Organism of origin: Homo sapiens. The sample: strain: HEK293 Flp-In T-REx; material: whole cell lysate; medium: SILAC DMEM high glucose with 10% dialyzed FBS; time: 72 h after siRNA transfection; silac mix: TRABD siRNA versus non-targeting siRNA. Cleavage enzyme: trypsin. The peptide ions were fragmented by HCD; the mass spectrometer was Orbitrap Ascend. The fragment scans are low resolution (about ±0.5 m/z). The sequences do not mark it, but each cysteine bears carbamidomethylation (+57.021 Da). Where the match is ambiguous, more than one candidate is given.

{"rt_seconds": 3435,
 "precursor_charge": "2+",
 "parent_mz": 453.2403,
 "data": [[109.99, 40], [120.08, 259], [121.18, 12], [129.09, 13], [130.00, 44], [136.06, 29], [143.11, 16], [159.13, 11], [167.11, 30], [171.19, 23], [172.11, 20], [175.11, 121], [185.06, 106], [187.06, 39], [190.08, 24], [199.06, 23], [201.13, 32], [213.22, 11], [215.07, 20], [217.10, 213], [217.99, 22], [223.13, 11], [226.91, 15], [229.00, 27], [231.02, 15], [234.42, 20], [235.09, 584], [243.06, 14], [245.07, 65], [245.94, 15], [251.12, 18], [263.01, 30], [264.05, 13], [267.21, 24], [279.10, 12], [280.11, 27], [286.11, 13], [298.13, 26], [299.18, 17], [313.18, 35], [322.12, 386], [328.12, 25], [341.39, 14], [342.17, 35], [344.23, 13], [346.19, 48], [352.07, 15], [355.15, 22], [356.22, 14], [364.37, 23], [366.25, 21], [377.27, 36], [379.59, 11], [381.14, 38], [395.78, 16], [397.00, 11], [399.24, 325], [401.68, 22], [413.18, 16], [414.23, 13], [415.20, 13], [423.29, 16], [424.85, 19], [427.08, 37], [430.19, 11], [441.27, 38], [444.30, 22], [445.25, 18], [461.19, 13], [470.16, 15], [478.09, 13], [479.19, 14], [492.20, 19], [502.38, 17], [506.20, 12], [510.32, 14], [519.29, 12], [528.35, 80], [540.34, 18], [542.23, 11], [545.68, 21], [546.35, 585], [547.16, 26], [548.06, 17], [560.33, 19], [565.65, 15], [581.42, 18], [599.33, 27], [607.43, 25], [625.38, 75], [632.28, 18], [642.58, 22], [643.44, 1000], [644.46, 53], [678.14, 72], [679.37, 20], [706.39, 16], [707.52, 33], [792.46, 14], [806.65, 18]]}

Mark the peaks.
ion	m/z
immonium F	120.08
y1-H2O	167.11
y1	185.06
a2	235.09
b2-H2O	245.07
b2	263.01
y2-H2O	280.11
y2	298.13
y5 2+	322.12
b3-H2O	342.17
y3	399.24
y4-H2O	528.35
y4	546.35
y4 13C	547.16
y5-H2O	625.38
y5	643.44
y5 13C	644.46

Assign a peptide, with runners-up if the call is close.
1. DFPFTIR[+10.0083] (99%)

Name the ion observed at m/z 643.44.
The identity of the m/z 643.44 peak is y5: the last 5 residues (PFTIR), charge 1+.